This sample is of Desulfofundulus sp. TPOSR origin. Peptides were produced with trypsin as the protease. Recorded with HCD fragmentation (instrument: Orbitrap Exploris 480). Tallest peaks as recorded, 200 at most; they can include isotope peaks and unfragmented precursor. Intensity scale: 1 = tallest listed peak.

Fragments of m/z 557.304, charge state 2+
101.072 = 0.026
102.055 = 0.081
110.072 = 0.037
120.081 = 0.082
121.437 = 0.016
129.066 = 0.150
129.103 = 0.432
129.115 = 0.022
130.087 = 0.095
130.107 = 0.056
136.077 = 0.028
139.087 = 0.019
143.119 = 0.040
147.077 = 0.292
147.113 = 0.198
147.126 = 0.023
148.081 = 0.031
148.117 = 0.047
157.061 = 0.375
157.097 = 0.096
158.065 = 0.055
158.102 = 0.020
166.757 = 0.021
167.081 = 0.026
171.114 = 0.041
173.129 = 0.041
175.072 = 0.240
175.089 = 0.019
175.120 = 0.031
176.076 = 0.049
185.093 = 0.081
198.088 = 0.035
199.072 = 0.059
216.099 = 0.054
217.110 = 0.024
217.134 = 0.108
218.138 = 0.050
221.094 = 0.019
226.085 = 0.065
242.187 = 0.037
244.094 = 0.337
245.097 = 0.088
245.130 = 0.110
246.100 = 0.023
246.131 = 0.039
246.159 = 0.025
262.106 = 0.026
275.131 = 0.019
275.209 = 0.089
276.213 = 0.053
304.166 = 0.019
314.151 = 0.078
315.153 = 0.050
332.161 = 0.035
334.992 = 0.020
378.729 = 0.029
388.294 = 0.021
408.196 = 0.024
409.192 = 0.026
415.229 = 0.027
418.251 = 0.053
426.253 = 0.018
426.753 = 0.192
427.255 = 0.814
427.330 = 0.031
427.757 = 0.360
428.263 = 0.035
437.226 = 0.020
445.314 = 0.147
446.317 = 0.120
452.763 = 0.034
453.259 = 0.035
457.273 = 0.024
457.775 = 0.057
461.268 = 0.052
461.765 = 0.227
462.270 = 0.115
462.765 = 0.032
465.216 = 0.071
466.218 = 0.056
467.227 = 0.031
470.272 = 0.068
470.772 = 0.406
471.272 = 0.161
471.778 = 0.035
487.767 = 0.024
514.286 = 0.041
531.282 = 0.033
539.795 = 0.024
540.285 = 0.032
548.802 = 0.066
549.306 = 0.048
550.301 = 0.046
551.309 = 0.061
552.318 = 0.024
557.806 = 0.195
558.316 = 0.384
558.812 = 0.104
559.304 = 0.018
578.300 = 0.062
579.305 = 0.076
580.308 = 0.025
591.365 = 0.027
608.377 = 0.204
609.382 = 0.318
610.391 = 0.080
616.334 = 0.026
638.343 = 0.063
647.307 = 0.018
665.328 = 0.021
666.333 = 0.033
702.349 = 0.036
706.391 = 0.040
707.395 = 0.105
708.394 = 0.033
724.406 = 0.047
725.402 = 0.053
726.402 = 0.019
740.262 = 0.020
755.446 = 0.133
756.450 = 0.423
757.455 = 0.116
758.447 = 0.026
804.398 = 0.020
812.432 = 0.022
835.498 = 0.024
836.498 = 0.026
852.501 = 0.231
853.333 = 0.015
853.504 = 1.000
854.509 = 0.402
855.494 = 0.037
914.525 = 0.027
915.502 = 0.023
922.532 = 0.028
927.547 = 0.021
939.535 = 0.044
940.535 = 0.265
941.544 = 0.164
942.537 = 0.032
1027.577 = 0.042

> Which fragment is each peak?
y1	147.113
y2	275.209
y3	388.294
y4	445.314
y5	608.377
y6	755.446
y7	852.501
y7^2	426.753
y8	939.535
y8^2	470.272
b2	175.072
b3	262.106
y1-H2O	129.103
y1-NH3	130.087
y8-H2O^2	461.268
b2-H2O	157.061
b3-H2O	244.094
a2	147.077
internal SPF-H2O	314.151
internal SPF	332.161
internal PFY	408.196
internal YGLK	462.270
internal PFYG	465.216
internal PFYGL	578.300
internal PFYGLK	706.391
imm F	120.081
imm Y	136.077
y1-H2O isotope	130.107
a2 isotope	148.081
y1 isotope	148.117
b2-H2O isotope	158.065
b2 isotope	176.076
b3-H2O isotope	245.097
b3-H2O 2nd isotope	246.100

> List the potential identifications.
SSSPFYGLKK [0.99]

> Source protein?
MinD superfamily P-loop ATPase, contains an inserted ferredoxin domain (SAMN02745219_02246, A0A1M6I8J5, Desulfofundulus thermosubterraneus), residues 51 to 60.

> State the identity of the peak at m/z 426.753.
The ion y7^2 gives the peak at m/z 426.753; it corresponds to the last 7 residues (PFYGLKK), charge 2+.

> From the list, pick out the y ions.
y1, y2, y3, y4, y5, y6, y7 and y8.